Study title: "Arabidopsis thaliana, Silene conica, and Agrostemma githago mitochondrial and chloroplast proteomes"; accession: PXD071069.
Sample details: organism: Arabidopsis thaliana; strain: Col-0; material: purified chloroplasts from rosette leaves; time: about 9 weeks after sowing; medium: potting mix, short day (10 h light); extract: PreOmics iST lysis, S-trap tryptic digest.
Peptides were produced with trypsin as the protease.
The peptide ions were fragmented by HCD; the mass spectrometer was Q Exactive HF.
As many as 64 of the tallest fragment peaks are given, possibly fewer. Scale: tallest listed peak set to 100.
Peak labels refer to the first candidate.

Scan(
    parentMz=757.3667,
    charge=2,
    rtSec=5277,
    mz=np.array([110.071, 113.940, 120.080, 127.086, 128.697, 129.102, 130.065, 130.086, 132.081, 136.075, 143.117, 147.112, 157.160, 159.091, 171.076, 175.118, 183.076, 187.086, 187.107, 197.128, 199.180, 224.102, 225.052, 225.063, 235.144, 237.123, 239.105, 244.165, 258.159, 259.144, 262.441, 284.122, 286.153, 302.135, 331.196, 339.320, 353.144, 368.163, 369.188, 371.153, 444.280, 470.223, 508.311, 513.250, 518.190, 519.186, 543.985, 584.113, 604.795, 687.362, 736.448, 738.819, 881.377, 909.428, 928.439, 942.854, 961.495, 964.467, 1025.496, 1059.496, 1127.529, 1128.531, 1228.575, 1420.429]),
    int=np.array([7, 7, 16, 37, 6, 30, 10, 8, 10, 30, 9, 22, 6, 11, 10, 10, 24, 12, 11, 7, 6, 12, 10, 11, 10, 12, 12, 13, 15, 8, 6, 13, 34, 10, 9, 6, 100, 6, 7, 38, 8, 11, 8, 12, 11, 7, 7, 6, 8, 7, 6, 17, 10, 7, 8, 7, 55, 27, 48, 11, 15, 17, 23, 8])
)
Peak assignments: 147.112 y(1); 244.165 y(2); 331.196 y(3); 444.280 y(4); 687.362 y(7); 964.467 y(10); 1127.529 y(11); 1228.575 y(12); 286.153 b(2); 129.102 y(1)-H2O; 130.086 y(1)-NH3; 369.188 b(3)-H2O; 258.159 a(2); 136.075 immonium Y; 159.091 immonium W; 1128.531 y(11)+i
Candidate: VWTYGGYAGDLSPK
Estimated probability: 0.99
Modifications: none; Elemental formula: C71H100N16O21; Theoretical neutral mass: 1512.7249 Da; Precursor mass error: -4.0 ppm; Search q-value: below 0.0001; Order not fixed by the main ion series: V1-W2, G5-Y7, A8-D10